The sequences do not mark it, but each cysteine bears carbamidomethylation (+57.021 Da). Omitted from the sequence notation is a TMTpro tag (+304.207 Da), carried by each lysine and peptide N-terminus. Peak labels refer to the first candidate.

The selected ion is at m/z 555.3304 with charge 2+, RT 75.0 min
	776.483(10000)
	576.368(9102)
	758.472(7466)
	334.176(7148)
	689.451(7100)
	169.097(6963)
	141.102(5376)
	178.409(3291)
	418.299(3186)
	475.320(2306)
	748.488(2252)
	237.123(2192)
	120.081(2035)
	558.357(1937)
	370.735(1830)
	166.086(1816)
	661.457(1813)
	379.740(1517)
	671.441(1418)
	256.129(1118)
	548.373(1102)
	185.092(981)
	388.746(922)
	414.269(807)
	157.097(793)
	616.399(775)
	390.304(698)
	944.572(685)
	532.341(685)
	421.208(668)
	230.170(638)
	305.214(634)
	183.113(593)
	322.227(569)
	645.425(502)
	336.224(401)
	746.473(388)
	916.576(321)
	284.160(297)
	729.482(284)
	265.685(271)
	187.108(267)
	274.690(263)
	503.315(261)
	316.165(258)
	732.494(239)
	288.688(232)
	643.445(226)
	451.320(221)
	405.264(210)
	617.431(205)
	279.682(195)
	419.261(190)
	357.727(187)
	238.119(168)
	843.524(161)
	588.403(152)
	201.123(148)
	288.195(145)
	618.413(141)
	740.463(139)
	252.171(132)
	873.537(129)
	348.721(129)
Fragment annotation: y1 +F at 166.086; y2 +A at 237.123; y3 +P at 334.176; y4 +S at 421.208; b1 +L at 418.299; b2 +G at 475.320; b3 +T at 576.368; b4 +L at 689.451; b5 +S at 776.483; b6 +P at 873.537; b7 +A at 944.572; y3-H2O at 316.165; b3-H2O at 558.357; b4-H2O at 671.441; b5-H2O at 758.472; a1 at 390.304; a3 at 548.373; a4 at 661.457; a5 at 748.488; a7 at 916.576; PA-CO internal at 141.102; SP-CO internal at 157.097; PA internal at 169.097; LS-H2O internal at 183.113; SP internal at 185.092; LS internal at 201.123; SPA-H2O internal at 238.119; SPA internal at 256.129; imm F at 120.081; whole tag at 305.214
Candidate: LGTLSPAF
ID confidence: 99%
Modified residues: only the fixed ones
Theoretical neutral mass: 1108.6453 Da
Precursor error: +0.9 ppm
Cleavages seen: 7 of 7
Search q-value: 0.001
Organism: Homo sapiens
Measured neutral mass: 1108.646 Da

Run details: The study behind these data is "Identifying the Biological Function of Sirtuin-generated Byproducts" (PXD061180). Origin (species): Homo sapiens. Experimental condition: strain: HCT116; material: cell lysate; extract: soluble fraction after 48-58 °C heat gradient; multiplexed treatments: water control, O-acetyl-ADP-ribose, ADP-ribose, nicotinamide, NAD, AMP (1 mM each). Cleaved with trypsin. How were the spectra acquired? On Orbitrap Fusion Lumos, using HCD.